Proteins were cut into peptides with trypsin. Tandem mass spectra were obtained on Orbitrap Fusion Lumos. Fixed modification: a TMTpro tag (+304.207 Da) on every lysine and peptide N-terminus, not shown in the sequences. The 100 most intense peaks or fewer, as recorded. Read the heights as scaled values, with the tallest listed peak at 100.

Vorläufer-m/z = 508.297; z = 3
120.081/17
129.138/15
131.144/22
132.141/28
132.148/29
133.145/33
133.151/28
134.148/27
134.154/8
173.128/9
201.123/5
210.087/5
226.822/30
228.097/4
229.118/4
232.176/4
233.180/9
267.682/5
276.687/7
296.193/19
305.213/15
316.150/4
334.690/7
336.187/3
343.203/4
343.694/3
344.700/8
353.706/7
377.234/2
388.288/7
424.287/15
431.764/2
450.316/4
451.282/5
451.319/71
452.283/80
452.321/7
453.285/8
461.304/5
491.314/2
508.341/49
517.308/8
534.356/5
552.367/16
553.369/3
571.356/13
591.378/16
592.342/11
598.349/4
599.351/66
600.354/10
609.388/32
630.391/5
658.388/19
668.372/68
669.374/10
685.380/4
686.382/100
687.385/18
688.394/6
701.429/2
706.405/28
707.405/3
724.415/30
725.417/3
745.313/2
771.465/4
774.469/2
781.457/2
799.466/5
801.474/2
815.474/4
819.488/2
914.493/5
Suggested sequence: FFSIDGTK
Est. probability: 0.99
Molecular formula: C59[13C]14H113N11[15N]4O19 | Explained intensity: 82% | Observed mass: 1521.869 Da | Stretches of unproven order: none
What each peak is: 120.081: Imm-F, 129.138: reporter ion, 131.144: reporter ion, 132.141: reporter ion, 132.148: reporter ion, 133.145: reporter ion, 133.151: reporter ion, 134.148: reporter ion, 134.154: reporter ion, 173.128: int(SI-CO), 201.123: int(SI), 229.118: int(ID), 267.682: y2-H2O 2+, 276.687: y2 2+, 296.193: y3-H2O 2+, 305.213: tag ion, 316.150: int(SID), 353.706: y4-H2O 2+, 424.287: a1, 451.319: y1, 452.283: b1, 452.321: y1 isotope, 453.285: b1 isotope, 534.356: y2-H2O, 552.367: y2, 553.369: y2 isotope, 571.356: a2, 591.378: y3-H2O, 599.351: b2, 600.354: b2 isotope, 609.388: y3, 658.388: a3, 668.372: b3-H2O, 669.374: b3-H2O isotope, 686.382: b3, 687.385: b3 isotope, 688.394: b3 2nd isotope, 706.405: y4-H2O, 707.405: y4-H2O isotope, 724.415: y4, 725.417: y4 isotope, 781.457: b4-H2O, 799.466: b4, 819.488: y5-H2O, 914.493: b5